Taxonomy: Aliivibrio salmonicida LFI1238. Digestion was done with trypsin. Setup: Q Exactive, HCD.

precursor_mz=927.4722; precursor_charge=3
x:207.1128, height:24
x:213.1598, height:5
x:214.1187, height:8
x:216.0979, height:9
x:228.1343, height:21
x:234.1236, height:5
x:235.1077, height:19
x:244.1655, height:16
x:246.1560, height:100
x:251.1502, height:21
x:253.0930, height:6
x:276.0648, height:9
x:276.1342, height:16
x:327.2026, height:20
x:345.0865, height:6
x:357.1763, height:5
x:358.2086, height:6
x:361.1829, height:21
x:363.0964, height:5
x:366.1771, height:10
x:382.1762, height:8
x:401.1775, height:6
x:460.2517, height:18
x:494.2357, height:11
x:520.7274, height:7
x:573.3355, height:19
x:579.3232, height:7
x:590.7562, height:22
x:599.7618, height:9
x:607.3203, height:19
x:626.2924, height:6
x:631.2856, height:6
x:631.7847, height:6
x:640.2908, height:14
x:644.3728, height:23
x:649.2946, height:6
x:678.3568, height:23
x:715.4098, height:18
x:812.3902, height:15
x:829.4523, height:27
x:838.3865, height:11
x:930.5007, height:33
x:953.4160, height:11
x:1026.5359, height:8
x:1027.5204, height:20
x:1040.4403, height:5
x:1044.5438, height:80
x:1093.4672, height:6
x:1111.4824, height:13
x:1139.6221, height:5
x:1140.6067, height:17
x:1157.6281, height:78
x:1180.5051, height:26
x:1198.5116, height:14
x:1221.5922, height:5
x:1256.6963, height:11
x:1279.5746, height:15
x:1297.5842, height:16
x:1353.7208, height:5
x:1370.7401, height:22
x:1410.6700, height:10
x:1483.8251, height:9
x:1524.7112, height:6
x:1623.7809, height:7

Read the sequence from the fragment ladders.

The precursor at m/z 927.4722 with charge 3+ has a neutral mass of 2779.395 Da.

Starting from water plus a proton (19.018), the y series reads from the C-terminus:
y2 246.1560: +227.1382 = a gap consistent with A + R, or L/I + N, or Q + V
y3 361.1829: +115.0269 = D
y4 460.2517: +99.0688 = V
y5 573.3355: +113.0838 = L/I
y6 644.3728: +71.0373 = A
y7 715.4098: +71.0370 = A
y8 829.4523: +114.0425 = N
y9 930.5007: +101.0484 = T
y10 1044.5438: +114.0431 = N
y11 1157.6281: +113.0843 = L/I
y12 1256.6963: +99.0682 = V
y13 1370.7401: +114.0438 = N
y14 1483.8251: +113.0850 = L/I
From the last y ion up to MH+: 1296.58 = residues left unassigned

Reading from the N-terminal end, the b series starts at a proton (1.007):
b2 251.1502: +250.1429 = a gap consistent with H + L/I
b3 366.1771: +115.0269 = D
b4 494.2357: +128.0586 = Q
b5 607.3203: +113.0846 = L/I
b6 678.3568: +71.0365 = A
b7 838.3865: +160.0297 = C(+57.02)
b8 953.4160: +115.0295 = D
b9 1040.4403: +87.0243 = S
b10 1111.4824: +71.0421 = A
b11 1198.5116: +87.0292 = S
b12 1297.5842: +99.0726 = V
b13 1410.6700: +113.0858 = L/I
b14 1524.7112: +114.0412 = N
b15 1623.7809: +99.0697 = V

These singly charged ions give only part of the sequence: <250.1429>DQLAC(+57.02)DSASVLNVLNTNAALVD<227.1382>. Read L as L or I.

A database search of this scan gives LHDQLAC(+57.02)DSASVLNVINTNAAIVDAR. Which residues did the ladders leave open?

- LH: calculated 250.143, observed 250.1429
- AR: calculated 227.138, observed 227.1382
Calculated mass 2779.392 Da; observed 2779.395 Da.

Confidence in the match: 0.99
Fragment annotation: internal VL 213.16 | internal NV 214.12 | internal NT 216.10 | internal LN 228.13 | y2 246.16 | b2 251.15 | internal HD 253.09 | internal C(+57.02)D 276.06 | internal VLN 327.20 | internal C(+57.02)DS-18 345.09 | internal DQL 357.18 | y7^2 358.21 | y3 361.18 | internal C(+57.02)DS 363.10 | b3 366.18 | internal NTNA 401.18 | y4 460.25 | b4 494.24 | b9^2 520.73 | y5 573.34 | y11^2 579.32 | b11-18^2 590.76 | b11^2 599.76 | b5 607.32 | b12-18^2 640.29 | y6 644.37 | b12^2 649.29 | b6 678.36 | y7 715.41 | b15^2 812.39 | y8 829.45 | b7 838.39 | y9 930.50 | b8 953.42 | y10-18 1026.54 | y10-17 1027.52 | b9 1040.44 | y10 1044.54 | b10-18 1093.47 | b10 1111.48 | y11-18 1139.62 | y11-17 1140.61 | y11 1157.63 | b11-18 1180.51 | b11 1198.51 | y12 1256.70 | b12-18 1279.57 | b12 1297.58 | y13-17 1353.72 | y13 1370.74 | b13 1410.67 | y14 1483.83 | b14 1524.71 | b15 1623.78